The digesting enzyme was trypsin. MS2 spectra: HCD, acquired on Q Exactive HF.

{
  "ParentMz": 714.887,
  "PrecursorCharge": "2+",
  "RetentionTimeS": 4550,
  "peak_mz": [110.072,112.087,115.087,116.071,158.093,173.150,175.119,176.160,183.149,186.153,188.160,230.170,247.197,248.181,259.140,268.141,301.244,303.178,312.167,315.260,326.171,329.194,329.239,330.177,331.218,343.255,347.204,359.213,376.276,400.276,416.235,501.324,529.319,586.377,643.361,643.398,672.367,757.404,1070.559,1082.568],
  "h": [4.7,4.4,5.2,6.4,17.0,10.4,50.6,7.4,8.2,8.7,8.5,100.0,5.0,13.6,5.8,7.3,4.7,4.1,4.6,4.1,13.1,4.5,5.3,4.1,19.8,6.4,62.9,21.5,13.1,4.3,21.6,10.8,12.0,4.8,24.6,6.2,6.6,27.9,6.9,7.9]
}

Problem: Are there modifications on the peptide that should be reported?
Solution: Yes. Modification list: a TMT 6/10/11-plex tag on the N-terminus.

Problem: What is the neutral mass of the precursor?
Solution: It is 1427.759 Da, since (m/z − 1.00728) × 2 gives that value.

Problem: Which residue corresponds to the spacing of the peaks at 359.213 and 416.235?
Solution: The peaks are 57.022 apart, matching glycine (G) with residue mass 57.021.

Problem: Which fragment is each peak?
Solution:
175.119	y1 +R
347.204	y3 +AT
672.367	y6 +PID
1070.559	y10
359.213	b1 +[TMT6plex]-E
416.235	b2 +G
529.319	b3 +L
643.361	b4 +N
757.404	b5 +N
1082.568	b8 +PID
158.093	y1-NH3
259.140	y2-NH3
329.194	y3-H2O
330.177	y3-NH3
331.218	a1
501.324	a3
326.171	int PID
112.087	Imm-R-NH3
230.170	intact tag

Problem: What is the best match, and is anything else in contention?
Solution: [TMT6plex]-EGLNNPIDATR [very high]

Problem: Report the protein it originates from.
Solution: Uncharacterized protein (EMIHUDRAFT_444395, R1CGD3), residues 51 to 61.

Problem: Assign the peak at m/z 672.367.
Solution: For m/z 672.367, the assignment is y6: the last 6 residues (PIDATR), charge 1+.

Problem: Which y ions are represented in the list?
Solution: y1, y3, y6 and y10.

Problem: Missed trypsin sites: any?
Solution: Count: 0.